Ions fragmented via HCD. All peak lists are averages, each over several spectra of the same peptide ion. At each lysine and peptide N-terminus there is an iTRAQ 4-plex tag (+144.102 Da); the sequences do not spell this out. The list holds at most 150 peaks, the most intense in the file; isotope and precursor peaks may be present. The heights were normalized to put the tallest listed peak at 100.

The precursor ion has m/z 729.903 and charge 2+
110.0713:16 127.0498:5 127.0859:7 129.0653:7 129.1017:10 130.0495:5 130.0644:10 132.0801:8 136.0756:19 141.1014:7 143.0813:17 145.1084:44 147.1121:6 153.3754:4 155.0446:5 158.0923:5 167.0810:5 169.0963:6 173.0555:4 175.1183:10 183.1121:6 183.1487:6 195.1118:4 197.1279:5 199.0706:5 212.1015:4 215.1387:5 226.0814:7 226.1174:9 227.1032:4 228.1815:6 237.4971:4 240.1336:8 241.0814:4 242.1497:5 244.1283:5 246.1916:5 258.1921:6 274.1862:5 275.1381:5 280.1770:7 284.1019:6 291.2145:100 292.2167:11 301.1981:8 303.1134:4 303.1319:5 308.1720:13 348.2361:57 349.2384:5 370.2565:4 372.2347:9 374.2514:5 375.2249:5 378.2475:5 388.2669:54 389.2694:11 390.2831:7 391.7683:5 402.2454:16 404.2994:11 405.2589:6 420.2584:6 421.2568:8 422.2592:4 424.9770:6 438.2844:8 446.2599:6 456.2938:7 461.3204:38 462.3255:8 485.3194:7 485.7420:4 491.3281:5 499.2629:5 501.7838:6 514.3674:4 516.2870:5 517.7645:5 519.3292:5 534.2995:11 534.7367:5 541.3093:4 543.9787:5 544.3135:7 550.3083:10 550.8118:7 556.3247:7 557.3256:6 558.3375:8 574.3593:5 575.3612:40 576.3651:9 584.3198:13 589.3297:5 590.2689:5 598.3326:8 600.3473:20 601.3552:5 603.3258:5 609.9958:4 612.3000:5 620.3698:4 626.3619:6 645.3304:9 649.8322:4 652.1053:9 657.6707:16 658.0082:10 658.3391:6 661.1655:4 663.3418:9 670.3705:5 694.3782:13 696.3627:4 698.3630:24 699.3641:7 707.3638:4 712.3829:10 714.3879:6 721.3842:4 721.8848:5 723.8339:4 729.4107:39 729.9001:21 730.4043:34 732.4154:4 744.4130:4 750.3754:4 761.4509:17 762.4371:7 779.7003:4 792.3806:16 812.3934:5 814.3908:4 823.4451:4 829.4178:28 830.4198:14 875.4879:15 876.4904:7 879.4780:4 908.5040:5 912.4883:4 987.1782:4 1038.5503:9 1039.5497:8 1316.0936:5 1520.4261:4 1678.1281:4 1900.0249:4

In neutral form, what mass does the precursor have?
1457.791 Da = 2 × (m/z − 1.00728).

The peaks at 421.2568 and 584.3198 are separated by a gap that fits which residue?
The gap comes to 163.0630. The residue that fits is tyrosine (Y), residue mass 163.0633.

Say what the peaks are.
y1 291.2145, y2 348.2361, y3 461.3204, y4 575.3612, y6 875.4879, y7 1038.5503, b1 308.1720, b2 421.2568, b3 584.3198, b4 698.3630, y1-17 274.1862, y4-17 558.3375, y5-17 744.4130, a1 280.1770, a3 556.3247, a4 670.3705, parent-17^2 721.3842, parent^2 729.9001, imm. Y 136.0756, intact tag 145.1084, y1 M+1 292.2167, y2 M+1 349.2384, b2 M+1 422.2592, y3 M+1 462.3255, y4 M+1 576.3651, b4 M+1 699.3641, parent-17^2 M+1 721.8848, parent^2 M+1 730.4043, y6 M+1 876.4904, y7 M+1 1039.5497

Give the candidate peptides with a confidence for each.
{"YIYNWNLGK": "99%"}

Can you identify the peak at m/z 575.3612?
m/z 575.3612, ion y4, the last 4 residues (NLGK), charge 1+.

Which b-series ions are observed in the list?
b1, b2, b3 and b4.

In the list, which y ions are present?
y1, y2, y3, y4, y6 and y7.